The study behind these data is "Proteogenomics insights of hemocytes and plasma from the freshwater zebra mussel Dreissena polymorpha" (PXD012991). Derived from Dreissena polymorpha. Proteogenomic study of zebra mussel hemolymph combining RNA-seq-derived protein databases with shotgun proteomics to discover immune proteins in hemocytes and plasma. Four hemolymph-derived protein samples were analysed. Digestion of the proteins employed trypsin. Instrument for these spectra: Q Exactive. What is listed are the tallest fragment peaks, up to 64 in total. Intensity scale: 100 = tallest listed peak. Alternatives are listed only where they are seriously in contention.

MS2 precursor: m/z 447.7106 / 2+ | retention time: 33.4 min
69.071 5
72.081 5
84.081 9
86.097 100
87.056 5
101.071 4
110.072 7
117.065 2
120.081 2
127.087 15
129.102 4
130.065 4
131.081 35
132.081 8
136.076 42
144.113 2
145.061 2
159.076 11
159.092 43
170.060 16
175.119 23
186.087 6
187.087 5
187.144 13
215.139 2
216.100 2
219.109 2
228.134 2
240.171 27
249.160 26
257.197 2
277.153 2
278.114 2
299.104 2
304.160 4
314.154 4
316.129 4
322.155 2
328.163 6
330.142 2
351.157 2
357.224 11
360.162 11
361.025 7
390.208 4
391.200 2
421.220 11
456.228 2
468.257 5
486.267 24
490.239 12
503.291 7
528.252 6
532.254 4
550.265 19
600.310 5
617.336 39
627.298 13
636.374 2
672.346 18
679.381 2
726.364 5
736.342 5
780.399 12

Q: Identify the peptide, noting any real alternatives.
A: SAWEVM[Oxidation]R
How sure: very strong, 99%
Alternative assignments: n/a

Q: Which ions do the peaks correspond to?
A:
72.081 imm V
131.081 a(2)
159.076 b(2)
159.092 imm W
175.119 y(1)
322.155 y(2)
357.224 y(3)-CH4SO
360.162 y(5)-NH3(2+)
421.220 y(3)
486.267 y(4)-CH4SO
532.254 y(4)-H2O
550.265 y(4)
672.346 y(5)-CH4SO
736.342 y(5)